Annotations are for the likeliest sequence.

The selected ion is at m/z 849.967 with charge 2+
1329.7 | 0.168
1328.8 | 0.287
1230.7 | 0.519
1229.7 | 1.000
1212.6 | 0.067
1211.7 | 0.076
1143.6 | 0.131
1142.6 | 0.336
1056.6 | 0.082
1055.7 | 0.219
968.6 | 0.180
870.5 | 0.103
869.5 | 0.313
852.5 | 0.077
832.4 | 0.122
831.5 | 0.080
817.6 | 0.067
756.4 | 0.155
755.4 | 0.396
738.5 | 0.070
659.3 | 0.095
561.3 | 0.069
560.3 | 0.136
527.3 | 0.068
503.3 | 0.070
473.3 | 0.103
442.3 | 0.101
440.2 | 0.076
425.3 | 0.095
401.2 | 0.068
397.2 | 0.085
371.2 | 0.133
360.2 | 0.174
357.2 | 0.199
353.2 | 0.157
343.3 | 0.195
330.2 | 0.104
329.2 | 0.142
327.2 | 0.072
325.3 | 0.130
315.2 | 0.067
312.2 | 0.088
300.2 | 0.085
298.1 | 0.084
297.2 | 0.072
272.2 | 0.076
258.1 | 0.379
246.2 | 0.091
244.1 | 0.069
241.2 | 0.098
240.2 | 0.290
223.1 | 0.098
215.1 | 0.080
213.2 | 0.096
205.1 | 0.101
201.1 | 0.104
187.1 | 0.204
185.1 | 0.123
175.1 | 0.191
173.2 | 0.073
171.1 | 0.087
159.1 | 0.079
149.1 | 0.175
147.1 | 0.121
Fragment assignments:
y1	175.1
y3	360.2
y4	473.3
y7	755.4
y8	869.5
y9	968.6
y10	1055.7
y11	1142.6
y12	1229.7
y13	1328.8
b2	171.1
b3	258.1
b4	371.2
y5-NH3	527.3
y7-NH3	738.5
y8-NH3	852.5
y12-H2O	1211.7
b3-H2O	240.2
b4-H2O	353.2
a5	442.3
a4 or y3-NH3	343.3
y7 isotope	756.4
y8 isotope	870.5
y10 isotope	1056.6
y11 isotope	1143.6
y12 isotope	1230.7
y13 isotope	1329.7
Putative peptide: IGSLVSSSVNPNAIGQR, 99%
PTMs: none | Molecular formula: C71H123N23O25 | Calculated monoisotopic mass: 1697.9060 Da | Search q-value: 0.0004 | Protein: Heat shock 70 kDa protein, putative (Tb07.29K4.60, Q57VU9) | Observed mass: 1697.919 Da

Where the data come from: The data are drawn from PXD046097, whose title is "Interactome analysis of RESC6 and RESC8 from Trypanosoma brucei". The sample derives from Trypanosoma brucei. Conditions of this sample: strain: procyclic form 29-13; material: mitochondrial extract; extract: streptavidin pulldown of biotinylated proteins; genotype: RESC8-TurboID, RESC14 RNAi. Digestion protease: trypsin. The peptide ions were fragmented by HCD; the mass spectrometer was Orbitrap Fusion Lumos. Expect fragment mass errors of up to 0.5 m/z.